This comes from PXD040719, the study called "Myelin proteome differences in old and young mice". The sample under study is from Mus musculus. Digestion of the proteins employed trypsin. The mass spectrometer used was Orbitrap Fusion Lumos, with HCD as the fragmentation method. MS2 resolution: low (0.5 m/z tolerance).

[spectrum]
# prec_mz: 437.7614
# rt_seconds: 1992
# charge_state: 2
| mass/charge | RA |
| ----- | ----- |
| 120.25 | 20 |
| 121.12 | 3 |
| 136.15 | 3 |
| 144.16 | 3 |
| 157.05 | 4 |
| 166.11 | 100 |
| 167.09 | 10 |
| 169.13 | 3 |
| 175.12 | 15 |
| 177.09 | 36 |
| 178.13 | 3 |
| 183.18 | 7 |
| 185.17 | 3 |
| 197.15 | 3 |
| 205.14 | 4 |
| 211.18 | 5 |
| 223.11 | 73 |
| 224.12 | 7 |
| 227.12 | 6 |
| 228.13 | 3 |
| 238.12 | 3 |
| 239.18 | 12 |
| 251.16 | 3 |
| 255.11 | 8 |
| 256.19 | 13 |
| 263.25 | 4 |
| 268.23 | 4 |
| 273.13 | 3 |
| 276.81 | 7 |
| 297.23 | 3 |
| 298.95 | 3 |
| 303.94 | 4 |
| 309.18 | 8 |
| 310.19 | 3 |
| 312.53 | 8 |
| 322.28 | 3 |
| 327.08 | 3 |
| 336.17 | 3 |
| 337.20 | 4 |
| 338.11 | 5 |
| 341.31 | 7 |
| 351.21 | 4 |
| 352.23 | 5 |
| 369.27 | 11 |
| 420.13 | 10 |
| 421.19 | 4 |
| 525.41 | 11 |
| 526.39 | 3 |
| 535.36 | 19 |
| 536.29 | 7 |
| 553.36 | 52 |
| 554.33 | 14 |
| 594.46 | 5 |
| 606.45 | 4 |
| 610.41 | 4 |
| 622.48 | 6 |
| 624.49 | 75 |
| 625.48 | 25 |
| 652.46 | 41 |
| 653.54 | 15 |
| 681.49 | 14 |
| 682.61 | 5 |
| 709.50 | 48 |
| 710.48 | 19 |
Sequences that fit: {"VRLPSVGF": 0.98}
PTMs: none | Chemical formula: C41H67N11O10 | Intensity explained: 57% | Backbone bonds with an ion: 5 of 7 | Protein: Periaxin (Prx, O55103) | Location: 1365-1372 | Measured neutral mass: 873.508 Da | Peptide ends: one end was not made by the enzyme
Annotation: 166.11 = y1 | 205.14 = y2-H2O | 223.11 = y2 | 238.12 = b2-H2O | 239.18 = b2-NH3 | 256.19 = b2 | 322.28 = y3 | 341.31 = a3 | 351.21 = b3-H2O | 352.23 = b3-NH3 | 369.27 = b3 | 525.41 = a5 | 535.36 = b5-H2O | 553.36 = b5 | 554.33 = b5+i | 652.46 = b6 | 653.54 = b6+i | 681.49 = a7 | 709.50 = b7 | 710.48 = b7+i